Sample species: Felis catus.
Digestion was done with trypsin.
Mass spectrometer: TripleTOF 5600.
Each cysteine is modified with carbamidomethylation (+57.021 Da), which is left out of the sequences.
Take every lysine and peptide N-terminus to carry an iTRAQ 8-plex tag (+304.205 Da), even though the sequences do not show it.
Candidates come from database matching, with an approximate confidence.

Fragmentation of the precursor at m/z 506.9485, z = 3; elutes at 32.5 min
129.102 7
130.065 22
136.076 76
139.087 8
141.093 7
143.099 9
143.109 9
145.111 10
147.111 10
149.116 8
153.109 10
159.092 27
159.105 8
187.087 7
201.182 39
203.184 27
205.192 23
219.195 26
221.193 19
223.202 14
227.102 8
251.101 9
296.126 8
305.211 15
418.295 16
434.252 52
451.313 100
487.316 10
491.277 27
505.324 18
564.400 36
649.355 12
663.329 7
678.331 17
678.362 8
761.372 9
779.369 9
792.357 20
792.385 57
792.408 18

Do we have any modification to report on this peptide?
No.

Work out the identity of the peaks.
136.076: imm(Y); 159.092: imm(W); 305.211: cleaved tag; 434.252: b1; 451.313: y1; 491.277: b2; 564.400: y2; 649.355: a3; 792.385: b4

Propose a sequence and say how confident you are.
1. EGWDYLK (99%)

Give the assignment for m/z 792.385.
The ion b4 accounts for m/z 792.385: the first 4 residues (EGWD), charge 1+.

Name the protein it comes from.
MICOS complex subunit MIC13 (A0ABI7ZTI4), residues 300 to 306 (other genes whose proteins hold it: 1).

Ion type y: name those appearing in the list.
y1 and y2.

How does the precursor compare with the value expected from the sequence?
The error is -6.8 ppm relative to the theoretical m/z of 506.9519.